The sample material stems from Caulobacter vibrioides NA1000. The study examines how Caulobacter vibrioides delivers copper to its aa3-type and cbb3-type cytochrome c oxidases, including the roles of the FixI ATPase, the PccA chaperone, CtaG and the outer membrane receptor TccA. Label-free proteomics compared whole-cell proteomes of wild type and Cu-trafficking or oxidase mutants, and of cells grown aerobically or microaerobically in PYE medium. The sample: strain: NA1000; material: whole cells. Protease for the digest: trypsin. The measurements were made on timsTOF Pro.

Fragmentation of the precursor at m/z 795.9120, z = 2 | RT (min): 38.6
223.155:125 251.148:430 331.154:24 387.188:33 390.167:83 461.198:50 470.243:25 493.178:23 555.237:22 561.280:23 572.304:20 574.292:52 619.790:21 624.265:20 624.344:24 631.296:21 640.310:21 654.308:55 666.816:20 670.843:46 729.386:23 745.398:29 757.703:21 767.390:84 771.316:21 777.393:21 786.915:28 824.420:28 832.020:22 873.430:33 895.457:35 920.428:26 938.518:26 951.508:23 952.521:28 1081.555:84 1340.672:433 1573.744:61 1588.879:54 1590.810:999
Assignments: y6 = 654.308, y7 +L = 767.390, y9 +AI = 951.508, y12 +PYE = 1340.672, y12^2 = 670.843, b2 +HL = 251.148, b5 +PYE = 640.310, b7 +AI = 824.420, a2 = 223.155, prec-H2O^2 = 786.915, prec = 1590.810, internal LGES = 387.188, internal PYE = 390.167, internal PYEA = 461.198
Ranked matches:
- HLPYEAILGESFSK (highly likely, 90%)
Molecular formula: C74H111N17O22 | Monoisotopic mass: 1589.8090 Da | Explained intensity: 76% | Species: Caulobacter vibrioides | Precursor neutral mass: 1589.809 Da | Residues whose order the peaks leave open: H1-L2, P3-E5, A6-I7, G9-K14